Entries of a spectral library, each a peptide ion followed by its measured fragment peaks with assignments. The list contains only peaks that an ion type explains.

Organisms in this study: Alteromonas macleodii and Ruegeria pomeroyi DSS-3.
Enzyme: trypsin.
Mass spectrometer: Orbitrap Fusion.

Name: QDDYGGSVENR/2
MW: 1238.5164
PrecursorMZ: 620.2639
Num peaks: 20
175.119 26 y1
216.098 3 a2
226.082 17 b2-18
227.066 13 b2-17
244.092 6 b2
272.134 5 y2-17
289.161 32 y2
341.109 26 b3-18
342.093 17 b3-17
359.118 12 b3
418.203 19 y3
504.171 4 b4-18
517.272 14 y4
604.305 17 y5
611.257 41 p-18^2
661.324 30 y6
701.325 4 y7-17
718.346 100 y7
881.412 31 y8
996.441 29 y9
Match probability: 99%

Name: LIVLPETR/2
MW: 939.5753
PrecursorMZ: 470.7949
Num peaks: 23
158.092 3 y1-17
175.119 14 y1
183.149 1 internal LP-28
185.165 16 internal IV-28
199.108 3 internal PE-28
199.180 79 a2
211.144 1 internal LP
213.159 9 internal IV
227.102 6 internal PE
227.175 53 b2
251.634 9 y4^2
259.140 5 y2-17
276.166 37 y2
326.243 13 b3
328.150 3 internal PET
405.209 2 y3
484.249 1 y4-18
485.235 16 y4-17
502.262 58 y4
598.319 3 y5-17
615.345 30 y5
714.413 100 y6
827.499 5 y7
Match probability: 99%